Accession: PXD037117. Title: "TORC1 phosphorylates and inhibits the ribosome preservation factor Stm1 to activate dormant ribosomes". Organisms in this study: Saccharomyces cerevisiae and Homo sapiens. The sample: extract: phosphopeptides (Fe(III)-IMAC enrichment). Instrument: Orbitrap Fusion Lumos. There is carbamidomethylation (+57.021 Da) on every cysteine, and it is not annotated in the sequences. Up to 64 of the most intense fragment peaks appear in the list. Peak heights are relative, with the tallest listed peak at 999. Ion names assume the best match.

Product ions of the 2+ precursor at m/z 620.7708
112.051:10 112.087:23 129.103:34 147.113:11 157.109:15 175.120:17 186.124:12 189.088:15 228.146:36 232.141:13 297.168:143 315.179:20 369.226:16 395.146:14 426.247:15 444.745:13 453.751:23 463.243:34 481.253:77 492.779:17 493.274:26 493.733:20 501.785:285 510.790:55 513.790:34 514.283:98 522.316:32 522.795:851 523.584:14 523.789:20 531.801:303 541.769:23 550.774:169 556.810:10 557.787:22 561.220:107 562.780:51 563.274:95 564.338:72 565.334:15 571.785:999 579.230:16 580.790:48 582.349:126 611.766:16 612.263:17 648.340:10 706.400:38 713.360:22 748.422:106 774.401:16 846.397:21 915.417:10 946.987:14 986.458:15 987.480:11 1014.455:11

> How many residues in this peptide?
The peptide is 10 residues long.

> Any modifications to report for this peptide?
Yes, it bears phosphorylation on S3 and phosphorylation on S5.

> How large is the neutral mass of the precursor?
The expression (m/z − 1.00728) × 2 evaluates to 1239.527 Da.

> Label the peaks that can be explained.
{"y1": 175.120, "y2": 232.141, "y5": 582.349, "y7": 846.397, "b2": 228.146, "b3": 395.146, "y1-H2O": 157.109, "y7-H3PO4": 748.422, "y8-H3PO4": 915.417, "y9-H3PO4": 986.458, "y9-H3PO4²⁺": 493.733, "b3-H3PO4": 297.168, "b5-H3PO4": 561.220, "p-H3PO4²⁺": 571.785, "p-H2O²⁺": 611.766, "p-NH3²⁺": 612.263, "imm(R-NH3)": 112.087}

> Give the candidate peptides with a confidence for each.
RAS(ph)PS(ph)PPRGR 99%

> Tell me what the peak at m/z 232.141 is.
At m/z 232.141 the ion is y2, which denotes the last 2 residues (GR), charge 1+.

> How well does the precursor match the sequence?
The expected m/z is 620.7710, making the error -0.4 ppm.

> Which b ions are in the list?
b2 and b3.